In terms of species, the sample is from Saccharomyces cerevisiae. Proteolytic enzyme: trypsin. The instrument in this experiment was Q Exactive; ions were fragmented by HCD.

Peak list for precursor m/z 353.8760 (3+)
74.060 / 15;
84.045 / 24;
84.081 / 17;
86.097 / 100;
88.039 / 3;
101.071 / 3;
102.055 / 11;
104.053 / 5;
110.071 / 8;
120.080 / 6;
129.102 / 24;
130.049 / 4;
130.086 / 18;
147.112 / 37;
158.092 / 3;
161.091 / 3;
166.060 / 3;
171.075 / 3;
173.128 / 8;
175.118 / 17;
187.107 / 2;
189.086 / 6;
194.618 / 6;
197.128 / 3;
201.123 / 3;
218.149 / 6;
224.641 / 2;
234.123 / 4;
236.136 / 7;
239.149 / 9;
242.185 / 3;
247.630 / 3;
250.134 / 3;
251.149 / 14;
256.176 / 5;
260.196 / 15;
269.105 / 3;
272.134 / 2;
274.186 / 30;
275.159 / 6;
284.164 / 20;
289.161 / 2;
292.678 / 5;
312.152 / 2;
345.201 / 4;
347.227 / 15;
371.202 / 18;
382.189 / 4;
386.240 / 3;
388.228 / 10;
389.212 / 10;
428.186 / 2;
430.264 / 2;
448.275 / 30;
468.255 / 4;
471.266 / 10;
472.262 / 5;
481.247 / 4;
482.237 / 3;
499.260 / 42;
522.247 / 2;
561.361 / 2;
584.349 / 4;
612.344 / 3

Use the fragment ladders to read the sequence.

Charge 3+ and m/z 353.8760 put the neutral mass of the precursor at 1058.606 Da.

y ladder, starting at 19.018 for water plus a proton, read from the C-terminus:
y1 147.112: +128.094 = K
y2 260.196: +113.084 = L/I
y3 347.227: +87.031 = S
y4 448.275: +101.048 = T
y5 561.361: +113.086 = L/I
Final y -> MH+: 498.25 = an unassigned stretch

b ions, from the N-terminus, starting at a proton (1.007):
b2 256.176: +255.169 = perhaps R + V (order unknown)
b3 371.202: +115.026 = D
b4 499.260: +128.058 = Q
b5 612.344: +113.084 = L/I

Putting the steps together: [255.169 Da]DQLTSLK. This is not a full sequence. Read L as L or I.

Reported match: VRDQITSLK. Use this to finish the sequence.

255.169 Da is VR, whose residues add up to 255.170.
Calculated mass 1058.608 Da; observed 1058.606 Da.

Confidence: near certain, 99%
Peak assignments: 74.06 (y1++), 84.05 (imm(Q-NH3)), 84.08 (imm(K-NH3)), 86.10 (imm(L/I)), 88.04 (imm(D)), 101.07 (imm(Q)), 120.08 (b2-NH3++), 129.10 (y1-H2O), 130.09 (y1-NH3), 147.11 (y1), 161.09 (TS-CO internal), 171.08 (TS-H2O internal), 173.13 (SL-CO internal), 189.09 (TS internal), 201.12 (SL internal), 224.64 (y4++), 239.15 (b2-NH3), 242.19 (y2-H2O), 250.13 (b4++), 256.18 (b2), 260.20 (y2), 272.13 (RD internal), 347.23 (y3), 371.20 (b3), 430.26 (y4-H2O), 448.28 (y4), 471.27 (a4), 472.26 (y8-NH3++), 481.25 (b4-H2O), 482.24 (b4-NH3), 499.26 (b4), 561.36 (y5), 584.35 (a5), 612.34 (b5)